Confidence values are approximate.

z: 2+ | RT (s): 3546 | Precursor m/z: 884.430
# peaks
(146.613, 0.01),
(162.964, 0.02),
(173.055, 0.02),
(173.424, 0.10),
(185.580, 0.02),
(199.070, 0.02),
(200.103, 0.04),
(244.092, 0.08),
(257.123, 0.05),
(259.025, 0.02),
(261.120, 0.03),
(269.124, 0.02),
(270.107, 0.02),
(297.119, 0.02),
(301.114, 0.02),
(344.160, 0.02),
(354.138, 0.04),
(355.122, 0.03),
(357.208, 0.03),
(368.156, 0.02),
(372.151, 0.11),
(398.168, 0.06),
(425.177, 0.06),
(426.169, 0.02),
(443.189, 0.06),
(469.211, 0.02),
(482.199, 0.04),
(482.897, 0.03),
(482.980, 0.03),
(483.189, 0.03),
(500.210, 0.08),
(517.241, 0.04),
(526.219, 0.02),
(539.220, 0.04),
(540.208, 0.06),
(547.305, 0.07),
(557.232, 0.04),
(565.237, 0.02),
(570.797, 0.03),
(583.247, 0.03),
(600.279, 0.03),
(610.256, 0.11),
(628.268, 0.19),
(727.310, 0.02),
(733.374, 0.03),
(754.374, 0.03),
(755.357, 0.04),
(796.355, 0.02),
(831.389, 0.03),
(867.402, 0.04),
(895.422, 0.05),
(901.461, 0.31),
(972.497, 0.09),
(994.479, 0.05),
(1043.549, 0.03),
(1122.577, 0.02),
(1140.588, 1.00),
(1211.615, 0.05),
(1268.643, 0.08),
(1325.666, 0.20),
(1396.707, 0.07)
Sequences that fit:
1. DGAQAGGAPAAPAADTAEVK - confident
Mods: none | Theoretical neutral mass: 1766.8435 Da | Explained intensity: 79% | Backbone bonds with an ion: 12 of 19 | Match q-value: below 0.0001 | From protein: Periplasmic binding protein domain-containing protein (CLOSTASPAR_06773, C0DBW6) | Residues: 27-46 | Protein's organism: [Clostridium] asparagiforme | Order not shown by the fragments: D1-G2, P12-A13, A14-D15, T16-K20
Fragment ions:
547.305,y5
733.374,y7
901.461,y9
972.497,y10
1043.549,y11
1140.588,y12
570.797,y12++
1211.615,y13
1268.643,y14
1325.666,y15
1396.707,y16
173.055,b2
244.092,b3
372.151,b4
443.189,b5
500.210,b6
557.232,b7
628.268,b8
796.355,b10
867.402,b11
357.208,y3-H2O
1122.577,y12-H2O
754.374,y17-NH3++
354.138,b4-H2O
355.122,b4-NH3
425.177,b5-H2O
482.199,b6-H2O
483.189,b6-NH3
539.220,b7-H2O
540.208,b7-NH3
610.256,b8-H2O
200.103,internal AQ
257.123,internal GAQ

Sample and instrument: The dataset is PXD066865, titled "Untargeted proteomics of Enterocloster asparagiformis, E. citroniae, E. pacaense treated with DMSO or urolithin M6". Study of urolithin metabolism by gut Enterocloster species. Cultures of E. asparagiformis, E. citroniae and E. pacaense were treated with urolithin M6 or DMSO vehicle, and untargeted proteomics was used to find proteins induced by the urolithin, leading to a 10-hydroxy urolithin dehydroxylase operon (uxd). Recorded for this sample: material: cell lysate; treatment: vehicle (DMSO); time: 4 h. Proteins were subjected to digestion with trypsin. The instrument was Orbitrap Fusion.